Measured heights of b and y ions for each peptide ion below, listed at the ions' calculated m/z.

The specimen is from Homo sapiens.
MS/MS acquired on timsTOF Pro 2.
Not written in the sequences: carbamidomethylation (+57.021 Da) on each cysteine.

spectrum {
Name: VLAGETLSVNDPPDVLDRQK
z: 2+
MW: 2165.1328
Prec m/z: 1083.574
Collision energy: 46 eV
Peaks
1) 431.272 48 "y3"
2) 470.261 38 "b5"
3) 571.309 26 "b6"
4) 758.452 16 "y6"
5) 870.493 38 "b9"
6) 1067.584 100 "y9"
7) 1099.563 45 "b11"
}

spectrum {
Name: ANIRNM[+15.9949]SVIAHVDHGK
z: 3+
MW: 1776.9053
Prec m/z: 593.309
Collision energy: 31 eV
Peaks
1) 346.677 11 "y6(2+)"
2) 382.196 52 "y7(2+)"
3) 438.738 77 "y8(2+)"
4) 555.289 100 "y5"
5) 569.315 46 "b5"
6) 612.319 47 "b11(2+)"
7) 662.327 15 "y12(2+)"
8) 692.347 56 "y6"
9) 719.367 54 "b13(2+)"
10) 740.378 73 "y13(2+)"
11) 763.385 5 "y7"
12) 787.896 56 "b14(2+)"
13) 803.383 40 "b7"
14) 876.469 47 "y8"
15) 902.451 55 "b8"
16) 975.537 30 "y9"
}

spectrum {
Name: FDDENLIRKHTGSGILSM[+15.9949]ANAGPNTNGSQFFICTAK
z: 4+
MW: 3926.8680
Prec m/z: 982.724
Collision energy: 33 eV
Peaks
1) 218.150 61 "y2"
2) 319.198 40 "y3"
3) 479.228 82 "y4"
4) 551.273 53 "y9(2+)"
5) 579.784 48 "y10(2+)"
6) 592.312 100 "y5"
7) 739.381 56 "y6"
8) 886.449 92 "y7"
9) 1014.508 84 "y8"
10) 1051.520 37 "b19(2+)"
11) 1101.540 67 "y9"
12) 1108.542 68 "b20(2+)"
13) 1144.060 66 "b21(2+)"
14) 1158.561 58 "y10"
15) 1172.571 52 "b22(2+)"
16) 1278.119 50 "b24(2+)"
17) 1328.643 26 "b25(2+)"
}

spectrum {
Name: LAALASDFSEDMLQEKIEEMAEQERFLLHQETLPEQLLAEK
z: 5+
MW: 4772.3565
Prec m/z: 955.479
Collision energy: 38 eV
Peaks
1) 256.166 100 "b3"
2) 347.193 49 "y3"
3) 369.250 45 "b4"
4) 440.287 80 "b5"
5) 527.319 50 "b6"
6) 642.346 72 "b7"
7) 768.407 61 "y13(2+)"
8) 789.414 30 "b8"
9) 927.515 70 "y8"
10) 955.025 53 "y16(2+)"
11) 1005.489 75 "b10"
12) 1040.599 50 "y9"
13) 1061.006 39 "b19(2+)"
14) 1141.646 30 "y10"
15) 1226.148 63 "y20(2+)"
}